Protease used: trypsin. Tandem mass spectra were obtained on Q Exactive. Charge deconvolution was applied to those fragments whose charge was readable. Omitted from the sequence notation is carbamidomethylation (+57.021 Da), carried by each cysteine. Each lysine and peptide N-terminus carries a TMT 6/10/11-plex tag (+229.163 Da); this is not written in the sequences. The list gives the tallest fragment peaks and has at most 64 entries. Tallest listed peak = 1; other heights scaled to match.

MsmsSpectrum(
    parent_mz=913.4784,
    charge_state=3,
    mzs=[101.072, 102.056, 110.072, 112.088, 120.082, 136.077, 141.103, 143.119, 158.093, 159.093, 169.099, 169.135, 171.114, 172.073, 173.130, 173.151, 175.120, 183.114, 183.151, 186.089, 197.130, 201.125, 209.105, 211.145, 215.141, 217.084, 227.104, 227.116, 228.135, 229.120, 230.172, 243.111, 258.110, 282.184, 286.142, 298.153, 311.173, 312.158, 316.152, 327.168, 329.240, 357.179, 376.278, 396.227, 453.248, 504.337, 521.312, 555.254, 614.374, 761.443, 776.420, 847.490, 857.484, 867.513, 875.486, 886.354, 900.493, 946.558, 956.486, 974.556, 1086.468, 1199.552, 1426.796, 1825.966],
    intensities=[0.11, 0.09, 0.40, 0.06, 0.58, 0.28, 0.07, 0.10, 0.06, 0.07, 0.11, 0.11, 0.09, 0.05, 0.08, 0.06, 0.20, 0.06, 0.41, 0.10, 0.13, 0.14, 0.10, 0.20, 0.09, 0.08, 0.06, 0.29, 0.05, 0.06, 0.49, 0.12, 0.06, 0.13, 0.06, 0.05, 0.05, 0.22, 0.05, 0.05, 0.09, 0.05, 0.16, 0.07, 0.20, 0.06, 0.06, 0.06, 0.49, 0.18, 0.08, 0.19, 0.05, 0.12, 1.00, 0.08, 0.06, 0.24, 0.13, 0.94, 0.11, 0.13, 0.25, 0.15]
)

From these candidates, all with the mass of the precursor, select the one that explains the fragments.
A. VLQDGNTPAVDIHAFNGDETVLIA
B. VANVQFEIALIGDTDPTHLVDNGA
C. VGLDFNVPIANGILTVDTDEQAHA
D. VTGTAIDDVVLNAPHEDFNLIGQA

Final answer: C, VGLDFNVPIANGILTVDTDEQAHA. Matching the b and y ions to the spectrum gives 1 for A, 1 for B, 12 for C and 1 for D.

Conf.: very strong, 99%
Peak identities: 101.072 is Q immonium, 102.056 is E immonium, 110.072 is H immonium, 120.082 is F immonium, 143.119 is GL-CO internal, 158.093 is AN-CO internal, 169.135 is VP-CO internal, 171.114 is GL internal, 172.073 is NG internal, 173.130 is TV-CO internal, 183.114 is TV-H2O internal, 183.151 is PI-CO internal, 186.089 is AN internal, 197.130 is VP internal, 201.125 is TV internal, 209.105 is y2-H2O, 211.145 is PI internal, 215.141 is LT internal, 217.084 is DT internal, 227.116 is y2, 229.120 is LD internal, 230.172 is tag ion, 243.111 is ANG internal, 258.110 is EQ internal, 282.184 is PIA internal, 286.142 is GLD internal, 298.153 is y3, 311.173 is NVP internal, 316.152 is TVD internal, 329.240 is b1, 396.227 is PIAN internal, 453.248 is PIANG internal, 555.254 is y5, 614.374 is b4, 761.443 is b5, 847.490 is a6, 875.486 is b6, 886.354 is y8, 946.558 is a7, 974.556 is b7, 1086.468 is y10, 1199.552 is y11, 1426.796 is b12